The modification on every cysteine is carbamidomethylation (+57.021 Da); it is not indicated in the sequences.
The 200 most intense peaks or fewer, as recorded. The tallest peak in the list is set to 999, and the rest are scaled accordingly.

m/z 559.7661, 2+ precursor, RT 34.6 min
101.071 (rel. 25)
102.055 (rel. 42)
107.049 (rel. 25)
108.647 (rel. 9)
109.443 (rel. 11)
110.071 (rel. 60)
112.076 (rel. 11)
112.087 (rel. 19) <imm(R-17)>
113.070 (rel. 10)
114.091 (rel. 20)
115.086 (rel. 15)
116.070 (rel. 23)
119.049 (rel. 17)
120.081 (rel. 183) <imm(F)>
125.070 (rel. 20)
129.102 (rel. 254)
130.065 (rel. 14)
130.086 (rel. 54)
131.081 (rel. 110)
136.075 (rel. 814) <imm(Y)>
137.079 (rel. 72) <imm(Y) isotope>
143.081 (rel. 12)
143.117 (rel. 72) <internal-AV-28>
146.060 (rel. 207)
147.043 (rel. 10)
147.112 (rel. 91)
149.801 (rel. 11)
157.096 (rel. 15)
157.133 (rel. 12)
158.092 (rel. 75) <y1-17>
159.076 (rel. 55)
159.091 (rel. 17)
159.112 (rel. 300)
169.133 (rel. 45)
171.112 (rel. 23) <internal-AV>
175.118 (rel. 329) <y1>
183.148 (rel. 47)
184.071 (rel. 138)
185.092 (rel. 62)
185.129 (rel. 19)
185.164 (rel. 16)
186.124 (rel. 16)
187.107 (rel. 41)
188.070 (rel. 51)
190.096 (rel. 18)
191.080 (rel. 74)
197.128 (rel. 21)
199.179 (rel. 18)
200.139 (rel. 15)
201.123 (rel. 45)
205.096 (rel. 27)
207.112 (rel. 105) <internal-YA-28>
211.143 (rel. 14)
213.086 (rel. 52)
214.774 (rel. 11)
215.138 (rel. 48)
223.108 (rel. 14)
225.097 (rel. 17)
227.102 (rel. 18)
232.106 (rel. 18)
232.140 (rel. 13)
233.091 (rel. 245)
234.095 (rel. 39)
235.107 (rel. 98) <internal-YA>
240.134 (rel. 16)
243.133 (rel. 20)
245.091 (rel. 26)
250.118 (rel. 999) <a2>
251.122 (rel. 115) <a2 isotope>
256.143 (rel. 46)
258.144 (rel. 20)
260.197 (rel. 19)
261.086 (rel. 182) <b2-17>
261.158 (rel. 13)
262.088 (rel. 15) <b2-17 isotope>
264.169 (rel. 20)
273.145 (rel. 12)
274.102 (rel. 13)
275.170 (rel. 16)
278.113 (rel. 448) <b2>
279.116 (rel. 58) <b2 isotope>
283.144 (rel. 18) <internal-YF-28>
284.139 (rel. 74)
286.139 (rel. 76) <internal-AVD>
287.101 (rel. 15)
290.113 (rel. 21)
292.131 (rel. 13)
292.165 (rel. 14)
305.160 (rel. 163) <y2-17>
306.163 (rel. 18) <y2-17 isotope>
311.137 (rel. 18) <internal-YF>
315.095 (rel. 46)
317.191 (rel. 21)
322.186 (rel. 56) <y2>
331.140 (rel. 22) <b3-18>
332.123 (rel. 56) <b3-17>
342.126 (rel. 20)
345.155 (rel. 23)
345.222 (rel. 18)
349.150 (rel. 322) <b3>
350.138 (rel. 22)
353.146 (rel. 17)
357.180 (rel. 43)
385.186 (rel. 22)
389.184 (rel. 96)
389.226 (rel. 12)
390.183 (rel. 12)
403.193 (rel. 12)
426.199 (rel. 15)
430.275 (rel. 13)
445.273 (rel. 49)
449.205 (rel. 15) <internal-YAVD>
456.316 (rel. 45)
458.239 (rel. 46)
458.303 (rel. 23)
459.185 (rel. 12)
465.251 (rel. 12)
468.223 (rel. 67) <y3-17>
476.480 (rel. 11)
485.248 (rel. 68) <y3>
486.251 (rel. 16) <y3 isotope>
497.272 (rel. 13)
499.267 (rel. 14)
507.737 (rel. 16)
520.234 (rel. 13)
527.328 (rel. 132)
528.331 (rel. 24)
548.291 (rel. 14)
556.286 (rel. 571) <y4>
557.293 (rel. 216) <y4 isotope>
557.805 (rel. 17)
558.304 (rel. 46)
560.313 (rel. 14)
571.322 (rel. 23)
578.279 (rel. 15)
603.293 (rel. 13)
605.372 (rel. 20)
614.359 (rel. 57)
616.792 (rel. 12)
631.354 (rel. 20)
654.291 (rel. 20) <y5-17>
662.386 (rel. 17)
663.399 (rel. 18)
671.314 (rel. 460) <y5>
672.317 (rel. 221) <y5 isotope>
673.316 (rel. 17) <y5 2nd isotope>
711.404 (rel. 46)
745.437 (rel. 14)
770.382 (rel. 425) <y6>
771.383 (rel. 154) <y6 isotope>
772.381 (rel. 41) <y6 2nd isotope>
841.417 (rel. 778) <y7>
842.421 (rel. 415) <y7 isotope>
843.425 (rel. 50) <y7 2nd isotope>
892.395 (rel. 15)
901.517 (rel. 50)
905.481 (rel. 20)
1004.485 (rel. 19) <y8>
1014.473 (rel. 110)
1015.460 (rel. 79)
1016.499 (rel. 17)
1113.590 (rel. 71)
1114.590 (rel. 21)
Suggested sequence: NYAVDAYFR [0.99]
Mods: none | Elemental formula: C52H71N13O15 | Monoisotopic mass: 1117.5193 Da | Mass error: -1.4 ppm | Bonds covered: 8 of 8 | Precursor neutral mass: 1117.518 Da | Order not fixed by the main ion series: none

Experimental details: The analysed material came from Homo sapiens. Recorded for this sample: run type: fraction series; strain: MHCC97H; material: cells; health: hepatocellular carcinoma; method: Q Exactive, data-dependent LC-MS/MS. Fragmentation used: HCD.